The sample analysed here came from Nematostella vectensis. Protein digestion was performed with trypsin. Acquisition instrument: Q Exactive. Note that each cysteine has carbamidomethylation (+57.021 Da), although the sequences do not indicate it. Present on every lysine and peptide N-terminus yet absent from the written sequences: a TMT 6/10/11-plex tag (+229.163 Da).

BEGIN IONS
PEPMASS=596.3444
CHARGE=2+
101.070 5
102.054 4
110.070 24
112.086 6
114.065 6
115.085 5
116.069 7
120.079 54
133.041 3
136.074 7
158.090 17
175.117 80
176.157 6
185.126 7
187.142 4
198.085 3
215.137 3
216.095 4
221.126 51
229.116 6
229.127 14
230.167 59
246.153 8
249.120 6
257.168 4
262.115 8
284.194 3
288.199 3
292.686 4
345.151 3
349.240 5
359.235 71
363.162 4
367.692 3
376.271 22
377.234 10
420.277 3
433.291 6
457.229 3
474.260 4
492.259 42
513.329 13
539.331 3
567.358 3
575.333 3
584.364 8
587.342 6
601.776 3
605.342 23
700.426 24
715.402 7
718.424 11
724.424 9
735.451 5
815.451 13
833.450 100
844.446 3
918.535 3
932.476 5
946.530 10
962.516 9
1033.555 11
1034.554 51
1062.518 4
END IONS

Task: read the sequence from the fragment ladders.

The precursor, m/z 596.3444 with charge state 2+, has neutral mass 1190.674 Da.

y series (read from the C-terminus; start 19.018, water plus a proton):
y1 175.117: +156.099 = R
y2 246.153: +71.036 = A
y3 359.235: +113.082 = L/I
y4 474.260: +115.025 = D
y5 587.342: +113.082 = L/I
y6 700.426: +113.084 = L/I
y7 815.451: +115.025 = D
Going from the last y ion to the whole peptide (MH+): 376.23 = F with the terminal +229.16

Reading from the N-terminal end, the b series starts at a proton (1.007):
b1 377.234: +376.227 = F with the terminal +229.16
b2 492.259: +115.025 = D
b3 605.342: +113.083 = L/I
b4 718.424: +113.082 = L/I
b5 833.450: +115.026 = D
b6 946.530: +113.080 = L/I
Last b ion to whole peptide (MH+, less water): 227.14 = a gap that fits A + R, or L/I + N, or Q + V (order open)

Match = FDILDIAR, mass (calc.) = 1190.686 Da. Telling L from I takes more than these masses.

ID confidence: firm, 99%
Assignments: 175.117: y1; 246.153: y2; 359.235: y3; 474.260: y4; 587.342: y5; 700.426: y6; 815.451: y7; 377.234: b1; 492.259: b2; 605.342: b3; 718.424: b4; 833.450: b5; 946.530: b6; 158.090: y1-NH3; 229.127: y2-NH3; 349.240: a1; 918.535: a6; 185.126: internal IA; 229.116: internal DI; 112.086: imm. R-NH3; 120.079: imm. F; 230.167: cleaved tag